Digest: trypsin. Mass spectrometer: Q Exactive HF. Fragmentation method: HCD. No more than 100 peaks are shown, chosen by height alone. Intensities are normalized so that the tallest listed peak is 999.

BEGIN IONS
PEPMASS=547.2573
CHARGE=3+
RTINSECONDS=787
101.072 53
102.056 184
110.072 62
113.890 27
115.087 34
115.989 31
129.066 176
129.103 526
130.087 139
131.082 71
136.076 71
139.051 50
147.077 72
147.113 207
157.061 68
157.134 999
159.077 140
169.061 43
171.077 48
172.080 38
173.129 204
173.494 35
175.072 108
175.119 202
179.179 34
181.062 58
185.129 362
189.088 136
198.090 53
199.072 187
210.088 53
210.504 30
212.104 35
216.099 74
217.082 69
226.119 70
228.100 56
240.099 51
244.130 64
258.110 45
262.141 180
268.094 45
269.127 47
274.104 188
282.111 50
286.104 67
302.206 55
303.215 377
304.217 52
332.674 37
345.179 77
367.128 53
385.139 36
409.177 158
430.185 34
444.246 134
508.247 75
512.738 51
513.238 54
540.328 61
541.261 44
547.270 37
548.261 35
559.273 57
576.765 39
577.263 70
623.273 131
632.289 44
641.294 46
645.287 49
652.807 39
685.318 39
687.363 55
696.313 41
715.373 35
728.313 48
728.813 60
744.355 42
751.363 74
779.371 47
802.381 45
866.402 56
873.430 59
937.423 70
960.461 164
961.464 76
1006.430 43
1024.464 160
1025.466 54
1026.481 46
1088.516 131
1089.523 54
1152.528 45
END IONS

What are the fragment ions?
147.113 y1 +K; 262.141 y2 +D; 409.177 y3 +M[+15.9949]; 508.247 y4 +V; 623.273 y5 +D; 751.363 y6 +K; 866.402 y7 +D; 937.423 y8 +A; 1024.464 y9 +S; 512.738 y9²⁺; 1152.528 y11 +GA; 576.765 y11²⁺; 641.294 y12²⁺ +E; 728.313 y14²⁺ +SS; 185.129 b2 +LA; 129.103 y1-H2O; 130.087 y1-NH3; 244.130 y2-H2O; 345.179 y3-CH4SO; 444.246 y4-CH4SO; 559.273 y5-CH4SO; 873.430 y8-CH4SO; 960.461 y9-CH4SO; 632.289 y12-H2O²⁺; 685.318 b8-H2O; 157.134 a2; 198.090 internal GAS-H2O; 216.099 internal GAS; 240.099 internal EGA-H2O; 258.110 internal EGA; 274.104 internal SEG; 102.056 imm. E; 513.238 y9²⁺ iso1; 728.813 y14²⁺ iso1; 961.464 y9-CH4SO iso1; 1025.466 y9 iso1

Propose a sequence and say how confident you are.
LASSEGASADKDVM[+15.9949]DK
Reliability: high, 90%

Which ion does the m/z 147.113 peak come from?
The signal at m/z 147.113 is annotated y1: the last residue (K), charge 1+.

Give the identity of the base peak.
m/z: 157.134 | Ion: a2 | Description: the first 2 residues (LA), charge 1+, minus CO